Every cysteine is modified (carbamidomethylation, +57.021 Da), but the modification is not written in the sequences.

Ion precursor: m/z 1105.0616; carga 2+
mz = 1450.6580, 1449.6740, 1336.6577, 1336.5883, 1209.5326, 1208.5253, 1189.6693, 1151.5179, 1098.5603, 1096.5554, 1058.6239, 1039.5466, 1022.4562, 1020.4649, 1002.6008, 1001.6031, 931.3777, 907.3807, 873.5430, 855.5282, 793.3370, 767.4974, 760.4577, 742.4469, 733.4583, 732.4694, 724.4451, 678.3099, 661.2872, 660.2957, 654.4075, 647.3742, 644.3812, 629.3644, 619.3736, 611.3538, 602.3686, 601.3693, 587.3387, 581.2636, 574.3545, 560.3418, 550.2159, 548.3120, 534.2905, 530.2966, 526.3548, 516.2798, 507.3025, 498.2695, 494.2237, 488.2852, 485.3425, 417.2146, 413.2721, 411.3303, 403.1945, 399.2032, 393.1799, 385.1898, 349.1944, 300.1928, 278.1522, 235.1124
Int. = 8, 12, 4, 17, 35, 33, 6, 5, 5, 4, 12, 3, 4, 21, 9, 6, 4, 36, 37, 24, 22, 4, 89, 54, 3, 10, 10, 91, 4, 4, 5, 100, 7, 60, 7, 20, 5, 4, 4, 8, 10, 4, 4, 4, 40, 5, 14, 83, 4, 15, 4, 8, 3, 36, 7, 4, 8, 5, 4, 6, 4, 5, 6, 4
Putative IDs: {"SFISVLILQGMINDPSTDMK": "99%"}
Modifications: none
Molecular formula: C97H161N23O31S2
Calculated mass: 2208.1170 Da
Error: -3.8 ppm
Explained intensity: 81%
Backbone bonds with an ion: 14 of 19
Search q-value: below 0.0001
Residues the ladder does not order: S1-V5, M19-K20
What each peak is: 278.15 -> y2, 300.19 -> internal ISV, 393.18 -> y3, 413.27 -> internal ISVL, 417.21 -> b4-H2O, 494.22 -> y4, 516.28 -> b5-H2O, 534.29 -> b5, 581.26 -> y5, 629.36 -> b6-H2O, 647.37 -> b6, 660.30 -> y6-H2O, 661.29 -> y6-NH3, 678.31 -> y6, 732.47 -> a7, 742.45 -> b7-H2O, 760.46 -> b7, 793.34 -> y7, 855.53 -> b8-H2O, 873.54 -> b8, 907.38 -> y8, 1001.60 -> b9, 1020.46 -> y9, 1058.62 -> b10, 1096.56 -> prec-NH3^2, 1151.52 -> y10, 1189.67 -> b11, 1208.53 -> y11, 1209.53 -> y11 M+1, 1336.59 -> y12, 1449.67 -> y13

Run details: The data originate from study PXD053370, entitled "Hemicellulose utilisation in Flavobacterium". The sample was obtained from Flavobacterium sp. F52. Sample details: strain: DSM2064 (UW101); material: whole cells; medium: minimal A medium with glucose. Enzyme used for proteolysis: trypsin. Instrument for these spectra: Orbitrap Fusion.